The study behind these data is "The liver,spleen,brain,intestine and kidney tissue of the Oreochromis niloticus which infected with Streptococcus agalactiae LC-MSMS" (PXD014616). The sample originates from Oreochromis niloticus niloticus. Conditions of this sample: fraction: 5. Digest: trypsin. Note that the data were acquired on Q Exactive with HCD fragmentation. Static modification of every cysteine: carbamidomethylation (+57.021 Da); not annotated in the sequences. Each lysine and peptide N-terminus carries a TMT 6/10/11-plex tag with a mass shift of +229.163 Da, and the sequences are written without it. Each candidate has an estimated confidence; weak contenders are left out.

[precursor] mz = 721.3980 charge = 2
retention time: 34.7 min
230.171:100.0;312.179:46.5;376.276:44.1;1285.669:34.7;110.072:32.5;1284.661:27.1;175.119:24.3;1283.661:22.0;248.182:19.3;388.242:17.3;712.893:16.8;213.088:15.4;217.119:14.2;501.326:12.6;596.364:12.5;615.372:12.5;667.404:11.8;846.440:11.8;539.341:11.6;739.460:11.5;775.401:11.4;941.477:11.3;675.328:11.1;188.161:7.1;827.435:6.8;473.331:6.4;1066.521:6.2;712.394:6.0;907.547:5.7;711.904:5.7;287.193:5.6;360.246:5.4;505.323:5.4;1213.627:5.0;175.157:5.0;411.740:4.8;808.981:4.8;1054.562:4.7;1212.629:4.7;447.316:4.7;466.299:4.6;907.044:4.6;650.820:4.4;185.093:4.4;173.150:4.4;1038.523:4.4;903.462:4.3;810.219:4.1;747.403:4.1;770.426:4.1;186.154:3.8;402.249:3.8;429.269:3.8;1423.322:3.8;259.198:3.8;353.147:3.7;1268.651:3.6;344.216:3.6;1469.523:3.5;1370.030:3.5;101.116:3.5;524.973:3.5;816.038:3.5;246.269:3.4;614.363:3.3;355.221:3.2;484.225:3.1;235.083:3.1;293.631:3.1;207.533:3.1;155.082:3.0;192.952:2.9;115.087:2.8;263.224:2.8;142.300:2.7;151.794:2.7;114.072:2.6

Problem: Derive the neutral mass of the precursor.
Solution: First m/z − 1.00728, then × 2: 1440.781 Da.

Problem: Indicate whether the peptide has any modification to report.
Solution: Negative.

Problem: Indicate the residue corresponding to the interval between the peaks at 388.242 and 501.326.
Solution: Gap: 113.084 | Match: leucine or isoleucine (L/I) | Residue mass: 113.084

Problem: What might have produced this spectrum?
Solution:
1. GTINCAGYK (confidence 99%)

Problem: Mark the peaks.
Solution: [(230.171, "tag ion"), (259.198, "a1"), (287.193, "b1"), (360.246, "a2"), (376.276, "y1"), (388.242, "b2"), (473.331, "a3"), (501.326, "b3"), (539.341, "y2"), (596.364, "y3"), (615.372, "b4"), (667.404, "y4"), (712.394, "precursor-H2O++"), (712.893, "precursor-NH3++"), (747.403, "a5"), (775.401, "b5"), (827.435, "y5"), (846.440, "b6"), (903.462, "b7"), (941.477, "y6"), (1038.523, "a8"), (1054.562, "y7"), (1066.521, "b8")]

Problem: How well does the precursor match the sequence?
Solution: We calculate m/z 721.3973, so the error is +0.9 ppm.

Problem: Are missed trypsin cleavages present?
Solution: The peptide contains none.

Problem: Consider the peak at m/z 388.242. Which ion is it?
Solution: The peak at m/z 388.242 belongs to b2, i.e. the first 2 residues (GT), charge 1+.